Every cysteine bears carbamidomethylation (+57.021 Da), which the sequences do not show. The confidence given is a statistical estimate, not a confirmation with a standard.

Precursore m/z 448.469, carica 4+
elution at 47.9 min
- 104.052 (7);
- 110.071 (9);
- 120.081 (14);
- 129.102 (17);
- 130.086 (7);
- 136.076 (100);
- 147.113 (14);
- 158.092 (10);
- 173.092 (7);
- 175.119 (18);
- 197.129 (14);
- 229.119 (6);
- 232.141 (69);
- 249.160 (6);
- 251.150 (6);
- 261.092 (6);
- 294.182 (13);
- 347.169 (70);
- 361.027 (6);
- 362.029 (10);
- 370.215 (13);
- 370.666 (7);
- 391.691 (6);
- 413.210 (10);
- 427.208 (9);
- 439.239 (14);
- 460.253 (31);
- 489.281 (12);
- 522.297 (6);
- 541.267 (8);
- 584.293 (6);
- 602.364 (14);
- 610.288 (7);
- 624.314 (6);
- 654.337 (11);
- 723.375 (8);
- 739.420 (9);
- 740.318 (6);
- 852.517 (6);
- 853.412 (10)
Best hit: DKTEHELLDSYIDGR (firm)
Modifications: none | Molecular formula: C76H119N21O29 | Explained intensity: 59% | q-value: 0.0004 | Source protein: Prothrombin (F2, A0A6P9EW85) | Precursor neutral mass: 1789.847 Da | Order not fixed by the main ion series: D1-T3, E4-E6, L8-D9, S10-Y11
Explained peaks: 110.071 -> immonium H, 136.076 -> immonium Y, 158.092 -> y1-NH3, 173.092 -> b3++, 175.119 -> y1, 229.119 -> internal LD, 232.141 -> y2, 347.169 -> y3, 370.666 -> b6++, 427.208 -> b7++, 460.253 -> y4, 541.267 -> b9++, 740.318 -> b6, 853.412 -> b7

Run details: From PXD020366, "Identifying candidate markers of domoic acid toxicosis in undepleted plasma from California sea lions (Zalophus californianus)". The origin of the sample is Zalophus californianus. Proteins were cut into peptides with trypsin. Spectrometer: Orbitrap Fusion Lumos.